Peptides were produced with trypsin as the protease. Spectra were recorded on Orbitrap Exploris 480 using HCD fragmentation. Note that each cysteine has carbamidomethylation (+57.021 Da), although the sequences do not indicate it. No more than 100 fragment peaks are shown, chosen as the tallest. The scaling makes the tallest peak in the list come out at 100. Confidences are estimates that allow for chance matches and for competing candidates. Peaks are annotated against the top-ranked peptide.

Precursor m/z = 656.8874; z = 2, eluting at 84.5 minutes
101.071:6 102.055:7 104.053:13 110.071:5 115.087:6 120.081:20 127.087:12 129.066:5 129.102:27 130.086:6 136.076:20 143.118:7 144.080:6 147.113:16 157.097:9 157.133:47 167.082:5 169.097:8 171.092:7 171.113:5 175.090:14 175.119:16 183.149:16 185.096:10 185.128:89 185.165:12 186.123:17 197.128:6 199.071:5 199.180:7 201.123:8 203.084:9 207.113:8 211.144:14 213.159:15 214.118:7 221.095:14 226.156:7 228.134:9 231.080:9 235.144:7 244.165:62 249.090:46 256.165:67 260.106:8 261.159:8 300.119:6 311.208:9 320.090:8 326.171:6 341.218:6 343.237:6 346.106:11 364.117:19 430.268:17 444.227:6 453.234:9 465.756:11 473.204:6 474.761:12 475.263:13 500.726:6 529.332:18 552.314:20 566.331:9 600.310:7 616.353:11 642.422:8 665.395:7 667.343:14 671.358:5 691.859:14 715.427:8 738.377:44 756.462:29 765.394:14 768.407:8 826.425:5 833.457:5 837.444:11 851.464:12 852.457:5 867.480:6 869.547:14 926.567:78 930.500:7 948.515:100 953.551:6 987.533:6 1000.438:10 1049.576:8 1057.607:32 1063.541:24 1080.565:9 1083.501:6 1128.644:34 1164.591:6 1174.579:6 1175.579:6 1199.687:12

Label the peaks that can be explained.
104.053: imm. M, 129.102: y_1-H2O, 130.086: y_1-NH3, 147.113: y_1, 157.133: a_2, 185.128: b_2, 226.156: y_2-H2O, 244.165: y_2, 256.165: b_3, 260.106: internal-AMG, 341.218: internal-LNI, 343.237: y_3, 430.268: y_4, 444.227: b_5, 529.332: y_5, 642.422: y_6, 671.358: b_7, 756.462: y_7, 869.547: y_8, 926.567: y_9, 1057.607: y_10, 1128.644: y_11, 1199.687: y_12

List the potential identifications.
LAAMGLNIVSVPK [firm, 99%]
Likely co-fragmented peptide: M(ox)TDPIADYLTR [z=2] - 175.119: y_1, 249.090: b_2, 364.117: b_3, 552.314: y_4, 667.343: y_5, 738.377: y_6, 851.464: y_7, 948.515: y_8, 1063.541: y_9, 1164.591: y_10